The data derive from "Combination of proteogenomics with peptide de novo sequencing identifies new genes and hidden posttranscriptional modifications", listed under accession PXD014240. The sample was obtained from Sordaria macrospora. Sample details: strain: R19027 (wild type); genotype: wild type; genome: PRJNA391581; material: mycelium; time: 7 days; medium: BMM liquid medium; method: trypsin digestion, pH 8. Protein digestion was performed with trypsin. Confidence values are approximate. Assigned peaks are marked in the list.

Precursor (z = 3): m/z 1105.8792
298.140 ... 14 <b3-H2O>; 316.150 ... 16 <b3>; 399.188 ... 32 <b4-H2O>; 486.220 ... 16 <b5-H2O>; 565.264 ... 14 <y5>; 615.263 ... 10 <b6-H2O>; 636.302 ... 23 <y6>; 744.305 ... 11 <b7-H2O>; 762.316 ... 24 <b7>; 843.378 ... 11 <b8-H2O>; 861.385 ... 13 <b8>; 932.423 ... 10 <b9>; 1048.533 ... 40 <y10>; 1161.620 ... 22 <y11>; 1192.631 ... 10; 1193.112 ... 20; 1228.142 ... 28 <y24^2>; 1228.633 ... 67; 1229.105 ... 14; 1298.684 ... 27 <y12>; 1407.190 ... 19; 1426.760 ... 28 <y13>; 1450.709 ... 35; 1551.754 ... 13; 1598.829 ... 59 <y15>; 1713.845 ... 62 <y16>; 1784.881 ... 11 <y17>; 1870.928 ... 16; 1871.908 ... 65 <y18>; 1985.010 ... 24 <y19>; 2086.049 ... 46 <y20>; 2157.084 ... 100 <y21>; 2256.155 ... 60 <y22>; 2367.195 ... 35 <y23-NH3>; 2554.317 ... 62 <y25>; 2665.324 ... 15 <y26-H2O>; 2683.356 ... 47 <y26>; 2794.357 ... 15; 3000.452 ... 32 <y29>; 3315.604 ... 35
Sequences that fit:
* DVTTSEEVAQVATISAN[Deamidated]GDKHIGELIASAMEK [confident]
Modifications: deamidation on N17
Molecular formula: C139H231N37O54S
Precursor error: -0.9 ppm
Intensity explained: 80%
Cleavages seen: 19 of 31
Measured neutral mass: 3314.616 Da